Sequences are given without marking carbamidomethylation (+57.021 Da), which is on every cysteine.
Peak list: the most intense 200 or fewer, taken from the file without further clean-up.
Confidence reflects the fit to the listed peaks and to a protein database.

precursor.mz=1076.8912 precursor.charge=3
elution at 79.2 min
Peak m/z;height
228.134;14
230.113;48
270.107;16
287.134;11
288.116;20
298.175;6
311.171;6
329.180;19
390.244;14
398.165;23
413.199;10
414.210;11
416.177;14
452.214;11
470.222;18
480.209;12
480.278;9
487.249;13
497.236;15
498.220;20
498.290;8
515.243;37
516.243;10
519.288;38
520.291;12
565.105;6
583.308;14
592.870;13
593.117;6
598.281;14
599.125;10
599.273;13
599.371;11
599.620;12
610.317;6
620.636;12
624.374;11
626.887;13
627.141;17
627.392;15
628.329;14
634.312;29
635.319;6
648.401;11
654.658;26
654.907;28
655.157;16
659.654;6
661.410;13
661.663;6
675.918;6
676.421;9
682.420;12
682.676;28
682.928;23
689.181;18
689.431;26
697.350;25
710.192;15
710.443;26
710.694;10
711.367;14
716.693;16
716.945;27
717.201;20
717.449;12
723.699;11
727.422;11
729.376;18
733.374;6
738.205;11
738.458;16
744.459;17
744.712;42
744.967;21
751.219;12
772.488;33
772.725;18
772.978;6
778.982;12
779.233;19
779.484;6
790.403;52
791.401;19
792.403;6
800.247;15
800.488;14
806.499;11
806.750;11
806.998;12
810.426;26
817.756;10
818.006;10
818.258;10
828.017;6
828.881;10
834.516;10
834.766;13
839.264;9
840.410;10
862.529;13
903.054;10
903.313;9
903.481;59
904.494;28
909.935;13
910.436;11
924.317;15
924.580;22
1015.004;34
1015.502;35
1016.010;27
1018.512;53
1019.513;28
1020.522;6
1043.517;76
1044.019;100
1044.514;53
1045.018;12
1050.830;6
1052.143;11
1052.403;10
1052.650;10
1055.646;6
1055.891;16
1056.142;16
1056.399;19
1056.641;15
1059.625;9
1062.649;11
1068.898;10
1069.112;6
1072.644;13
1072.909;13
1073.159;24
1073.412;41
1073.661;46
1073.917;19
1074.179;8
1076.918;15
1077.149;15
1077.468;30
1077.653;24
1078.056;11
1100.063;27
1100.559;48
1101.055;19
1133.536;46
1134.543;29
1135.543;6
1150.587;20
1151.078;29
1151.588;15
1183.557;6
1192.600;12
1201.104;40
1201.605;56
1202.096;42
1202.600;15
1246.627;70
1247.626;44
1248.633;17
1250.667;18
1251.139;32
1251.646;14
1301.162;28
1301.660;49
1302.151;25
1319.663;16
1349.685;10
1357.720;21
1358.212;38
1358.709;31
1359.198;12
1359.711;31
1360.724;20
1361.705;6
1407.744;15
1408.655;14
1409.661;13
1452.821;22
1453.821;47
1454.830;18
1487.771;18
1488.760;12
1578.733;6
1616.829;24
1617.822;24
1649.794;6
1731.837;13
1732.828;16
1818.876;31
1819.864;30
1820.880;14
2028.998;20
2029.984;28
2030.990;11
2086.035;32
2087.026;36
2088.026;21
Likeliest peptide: GETQVLTVTTLGPISDEQILDDLGVDESKR
Match confidence: almost certain
Elemental formula: C137H230N36O53
Calculated monoisotopic mass: 3227.6409 Da
Intensity explained: 53%
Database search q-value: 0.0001
Residues whose order the peaks leave open: G1-T3, P13-I14, S28-R30
Labelled peaks:
- 390.244: y3
- 519.288: y4
- 634.312: y5
- 733.374: y6
- 790.403: y7
- 903.481: y8
- 1018.512: y9
- 1133.536: y10
- 1246.627: y11
- 1359.711: y12
- 1487.771: y13
- 1616.829: y14
- 1731.837: y15
- 1818.876: y16
- 909.935: y16++
- 2028.998: y18
- 1015.004: y18++
- 2086.035: y19
- 1043.517: y19++
- 1100.063: y20++
- 1150.587: y21++
- 1201.104: y22++
- 1301.162: y24++
- 1357.720: y25++
- 288.116: b3
- 416.177: b4
- 515.243: b5
- 628.329: b6
- 729.376: b7
- 1192.600: y22-NH3++
- 270.107: b3-H2O
- 398.165: b4-H2O
- 497.236: b5-H2O
- 498.220: b5-NH3
- 610.317: b6-H2O
- 711.367: b7-H2O
- 810.426: b8-H2O
- 487.249: a5
- 228.134: internal QV
- 230.113: internal TQ
- 298.175: internal PIS
- 311.171: internal TQV-H2O
- 329.180: internal TQV
- 413.199: internal PISD
- 516.243: b5 isotope
- 520.291: y4 isotope
- 635.319: y5 isotope
- 791.401: y7 isotope
- 792.403: y7 2nd isotope
- 910.436: y16++ isotope
- 1015.502: y18++ isotope
- 1016.010: y18++ 2nd isotope
- 1019.513: y9 isotope
- 1020.522: y9 2nd isotope
- 1044.019: y19++ isotope
- 1044.514: y19++ 2nd isotope
- 1045.018: y19++ 3rd isotope
- 1100.559: y20++ isotope
- 1101.055: y20++ 2nd isotope
- 1134.543: y10 isotope
- 1135.543: y10 2nd isotope
- 1151.078: y21++ isotope
- 1151.588: y21++ 2nd isotope
- 1201.605: y22++ isotope
- 1202.096: y22++ 2nd isotope
- 1202.600: y22++ 3rd isotope
- 1247.626: y11 isotope
- 1248.633: y11 2nd isotope
- 1301.660: y24++ isotope
- 1302.151: y24++ 2nd isotope
- 1358.212: y25++ isotope
- 1358.709: y25++ 2nd isotope
- 1360.724: y12 isotope
- 1617.822: y14 isotope
- 1732.828: y15 isotope
- 2029.984: y18 isotope
- 2030.990: y18 2nd isotope
- 2087.026: y19 isotope
- 2088.026: y19 2nd isotope

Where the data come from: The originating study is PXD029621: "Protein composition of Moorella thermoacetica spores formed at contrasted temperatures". Sample organism: Moorella thermoacetica ATCC 39073. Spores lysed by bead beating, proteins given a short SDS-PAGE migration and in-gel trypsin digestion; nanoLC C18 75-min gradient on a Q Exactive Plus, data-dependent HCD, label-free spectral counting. Sample conditions: strain: ATCC 39073; material: spores; treatment: sporulation at 55 °C; medium: meat liver agar; extract: total spore protein extract. Protease: trypsin. The instrument was Exactive Plus, and the fragmentation method was HCD.